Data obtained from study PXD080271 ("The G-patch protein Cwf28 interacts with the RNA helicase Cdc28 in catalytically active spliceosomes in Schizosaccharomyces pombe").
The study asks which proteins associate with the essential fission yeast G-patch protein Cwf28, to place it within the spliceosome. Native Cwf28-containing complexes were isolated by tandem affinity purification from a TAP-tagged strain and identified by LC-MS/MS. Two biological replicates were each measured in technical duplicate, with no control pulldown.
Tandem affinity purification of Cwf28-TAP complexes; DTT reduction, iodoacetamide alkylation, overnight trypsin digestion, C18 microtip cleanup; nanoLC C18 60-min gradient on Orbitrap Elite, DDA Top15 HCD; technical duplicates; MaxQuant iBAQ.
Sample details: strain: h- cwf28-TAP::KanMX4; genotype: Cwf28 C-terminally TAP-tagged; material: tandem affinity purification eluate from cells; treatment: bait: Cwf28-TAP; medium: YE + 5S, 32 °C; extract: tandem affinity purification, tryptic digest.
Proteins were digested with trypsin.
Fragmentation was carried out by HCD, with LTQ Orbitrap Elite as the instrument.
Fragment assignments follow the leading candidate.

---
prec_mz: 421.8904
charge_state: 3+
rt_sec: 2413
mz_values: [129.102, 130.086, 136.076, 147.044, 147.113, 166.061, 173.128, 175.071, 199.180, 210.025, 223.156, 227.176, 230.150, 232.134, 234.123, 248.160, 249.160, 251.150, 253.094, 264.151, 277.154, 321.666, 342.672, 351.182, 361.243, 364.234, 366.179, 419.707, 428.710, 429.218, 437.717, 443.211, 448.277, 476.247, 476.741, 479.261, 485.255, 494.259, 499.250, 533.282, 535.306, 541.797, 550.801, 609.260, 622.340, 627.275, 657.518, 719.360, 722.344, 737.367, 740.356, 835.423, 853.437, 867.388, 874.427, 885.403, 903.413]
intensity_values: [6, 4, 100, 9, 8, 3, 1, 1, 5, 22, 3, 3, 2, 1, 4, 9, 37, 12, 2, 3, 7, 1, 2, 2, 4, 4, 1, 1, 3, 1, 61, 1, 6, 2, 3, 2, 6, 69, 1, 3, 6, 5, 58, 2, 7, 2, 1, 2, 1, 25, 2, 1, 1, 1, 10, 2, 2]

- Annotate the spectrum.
  129.10,y_1-18
130.09,y_1-17
136.08,Imm-Y
147.11,y_1
175.07,int(SS)
199.18,int(LL-28)
223.16,int(LH-28)
227.18,int(LL)
230.15,y_2-18
248.16,y_2
249.16,a_2
251.15,int(LH)
253.09,int(HD)
264.15,b_4(2+)
277.15,b_2
321.67,b_5(2+)
361.24,y_3
364.23,int(LLH)
366.18,int(LHD)
428.71,y_8-18(2+)
437.72,y_8(2+)
443.21,b_8-18(2+)
448.28,y_4
479.26,int(LLHD)
485.26,y_9-18(2+)
494.26,y_9(2+)
535.31,y_5
541.80,y_10-18(2+)
550.80,y_10(2+)
622.34,y_6
719.36,y_7-18
737.37,y_7
874.43,y_8
885.40,b_8-18
903.41,b_8

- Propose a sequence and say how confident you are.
  YLLHDSSSLTK
Conf.: 99%
Also possible: none in contention

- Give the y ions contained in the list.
  y1, y2, y3, y4, y5, y6, y7, y8, y9 and y10.

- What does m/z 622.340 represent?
  The peak at m/z 622.340 is assigned to y_6, which represents the last 6 residues (SSSLTK), charge 1+.

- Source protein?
  Pre-mRNA-splicing factor cwf11 (cwf11, O94508), residues 163 to 173.